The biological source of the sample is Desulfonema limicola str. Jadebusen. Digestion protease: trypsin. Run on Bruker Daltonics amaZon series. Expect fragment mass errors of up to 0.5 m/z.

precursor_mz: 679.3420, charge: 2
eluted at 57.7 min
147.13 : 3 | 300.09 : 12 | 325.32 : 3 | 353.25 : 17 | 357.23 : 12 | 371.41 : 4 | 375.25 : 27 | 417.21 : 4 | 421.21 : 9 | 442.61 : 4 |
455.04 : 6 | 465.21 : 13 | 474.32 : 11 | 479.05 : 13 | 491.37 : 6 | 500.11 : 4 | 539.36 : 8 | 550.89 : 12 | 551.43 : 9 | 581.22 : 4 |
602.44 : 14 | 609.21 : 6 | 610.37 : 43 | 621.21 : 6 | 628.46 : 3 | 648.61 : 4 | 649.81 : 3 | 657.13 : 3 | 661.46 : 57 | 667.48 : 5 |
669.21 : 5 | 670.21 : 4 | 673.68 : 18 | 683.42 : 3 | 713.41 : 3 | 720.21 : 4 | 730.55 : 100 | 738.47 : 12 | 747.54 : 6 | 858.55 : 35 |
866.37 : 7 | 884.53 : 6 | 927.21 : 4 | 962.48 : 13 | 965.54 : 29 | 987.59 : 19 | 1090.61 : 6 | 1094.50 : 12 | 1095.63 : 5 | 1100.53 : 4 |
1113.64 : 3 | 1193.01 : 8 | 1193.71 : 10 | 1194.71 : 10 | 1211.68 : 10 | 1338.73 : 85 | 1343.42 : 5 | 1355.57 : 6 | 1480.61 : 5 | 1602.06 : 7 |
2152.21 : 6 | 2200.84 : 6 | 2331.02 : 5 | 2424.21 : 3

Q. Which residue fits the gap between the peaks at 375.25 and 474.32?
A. Observed difference: 99.07. Matching residue: valine (V). Residue mass: 99.07.

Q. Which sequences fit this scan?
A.
1. EQLEGAGAQVEVK, probability 99%

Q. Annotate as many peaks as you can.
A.
mz,ion
147.13,y(1)
353.25,b(3)-18
371.41,b(3)
375.25,y(3)
474.32,y(4)
539.36,b(5)-18
550.89,y(11)(2+)
602.44,y(5)
610.37,b(6)-18
628.46,b(6)
667.48,b(7)-18
713.41,y(7)-17
730.55,y(7)
738.47,b(8)-18
858.55,y(9)
866.37,b(9)-18
884.53,b(9)
965.54,b(10)-18
987.59,y(10)
1094.50,b(11)-18
1100.53,y(11)
1193.71,b(12)-18
1211.68,b(12)

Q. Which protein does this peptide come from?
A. Large ribosomal subunit protein bL12 (rplL, A0A975B4V0), residues 113 to 125.

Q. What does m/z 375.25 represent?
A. Peak m/z 375.25 -> y(3): the last 3 residues (EVK), charge 1+.